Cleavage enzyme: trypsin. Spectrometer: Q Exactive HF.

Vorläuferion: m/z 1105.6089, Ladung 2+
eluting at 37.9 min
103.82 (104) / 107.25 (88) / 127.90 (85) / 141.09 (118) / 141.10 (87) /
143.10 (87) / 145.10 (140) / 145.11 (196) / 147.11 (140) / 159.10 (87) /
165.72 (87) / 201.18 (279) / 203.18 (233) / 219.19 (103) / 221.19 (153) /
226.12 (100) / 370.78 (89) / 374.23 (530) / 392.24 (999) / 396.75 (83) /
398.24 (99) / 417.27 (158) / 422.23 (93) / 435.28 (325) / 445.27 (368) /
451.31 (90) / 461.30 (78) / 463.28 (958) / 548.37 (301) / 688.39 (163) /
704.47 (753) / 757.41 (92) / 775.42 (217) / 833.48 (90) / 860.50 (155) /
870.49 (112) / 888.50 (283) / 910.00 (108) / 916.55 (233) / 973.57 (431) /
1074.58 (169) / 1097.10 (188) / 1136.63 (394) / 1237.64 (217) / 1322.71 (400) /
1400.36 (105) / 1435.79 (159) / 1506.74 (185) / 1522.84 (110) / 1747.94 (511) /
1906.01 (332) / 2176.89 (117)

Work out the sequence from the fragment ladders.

The precursor sits at m/z 1105.6089 with charge 2+, so the neutral mass is 2209.203 Da.

y series, C-terminal end first, starting from the mass of water plus a proton (19.018):
y1 451.31: +432.29 = K(+304.21)
y2 548.37: +97.06 = P
y3 704.47: +156.10 = R
y5 916.55: +212.08 = maybe D + P; order not shown
y6 973.57: +57.02 = G
y7 1136.63: +163.06 = Y
y8 1322.71: +186.08 = W
y9 1435.79: +113.08 = L/I
y(n) 1747.94: +312.15 = an unread stretch
Between the last y ion and the whole peptide (MH+): 462.27 = maybe A + S, or G + T, after taking off the terminal +304.21; order not shown

b series, read from the N-terminus, starting from a proton (1.007):
b1 392.24: +391.23 = S with the terminal +304.21
b2 463.28: +71.04 = A
b4 688.39: +225.11 = maybe P + Q; order not shown
b5 775.42: +87.03 = S
b6 888.50: +113.08 = L/I
b7 1074.58: +186.08 = W
b8 1237.64: +163.06 = Y
b(n) 1506.74: +269.10 = an unread stretch
Gap from the last b ion to MH+ - H2O: 685.46 = an unread stretch

The steps fix (itraq8)-SA{225.11}SLWYG{212.08}RPK(itraq8), where a mass stands for residues that they leave open. L = Leu or Ile.

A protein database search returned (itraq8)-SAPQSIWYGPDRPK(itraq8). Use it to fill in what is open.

Gap 225.11 -> PQ (225.111)
Gap 212.08 -> PD (212.080)
The peptide's calculated mass is 2209.211 Da.

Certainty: 0.99
Ion assignments:
  392.24 b1
  463.28 b2
  704.47 y3
  1747.94 y12
  973.57 y6
  1322.71 y8
  1136.63 y7
  445.27 b2-H2O
  435.28 a2
  548.37 y2
  888.50 b6
  916.55 y5
  775.42 b5
  1237.64 b8
  1097.10 precursor-NH3++
  1506.74 b11
  1074.58 b7
  688.39 b4
  1435.79 y9
  870.49 b6-H2O
  1522.84 y10
  910.00 y13++
  226.12 PQ internal
  757.41 b5-H2O
  451.31 y1